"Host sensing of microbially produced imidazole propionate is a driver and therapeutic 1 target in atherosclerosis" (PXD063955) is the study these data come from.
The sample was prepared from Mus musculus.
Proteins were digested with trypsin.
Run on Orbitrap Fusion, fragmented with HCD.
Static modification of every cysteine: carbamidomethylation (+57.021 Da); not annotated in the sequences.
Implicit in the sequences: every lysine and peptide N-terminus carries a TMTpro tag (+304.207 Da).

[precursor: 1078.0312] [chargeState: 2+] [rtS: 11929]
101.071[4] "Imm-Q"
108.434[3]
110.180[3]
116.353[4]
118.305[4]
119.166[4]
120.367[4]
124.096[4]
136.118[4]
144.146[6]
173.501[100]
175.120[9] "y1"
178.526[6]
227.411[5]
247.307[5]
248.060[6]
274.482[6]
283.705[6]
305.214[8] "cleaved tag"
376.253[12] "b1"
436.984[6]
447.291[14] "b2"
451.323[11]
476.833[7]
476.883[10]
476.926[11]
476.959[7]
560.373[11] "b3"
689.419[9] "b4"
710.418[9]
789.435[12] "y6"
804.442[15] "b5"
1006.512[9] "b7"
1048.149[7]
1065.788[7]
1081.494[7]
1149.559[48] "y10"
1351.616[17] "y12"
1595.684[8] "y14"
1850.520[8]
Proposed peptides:
* AALEDSN(+0.98)GSSELQEIMR	99%
PTMs: deamidation on N7
Chemical formula: C82[13C]7H148N22[15N]2O35S
Calculated monoisotopic mass: 2154.0435 Da
Matched intensity: 40%
Backbone bonds with an ion: 8 of 16
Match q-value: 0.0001
Protein match: Epidermal growth factor receptor kinase substrate 8 (Eps8, Q08509)
Species: Mus musculus
Observed mass: 2154.048 Da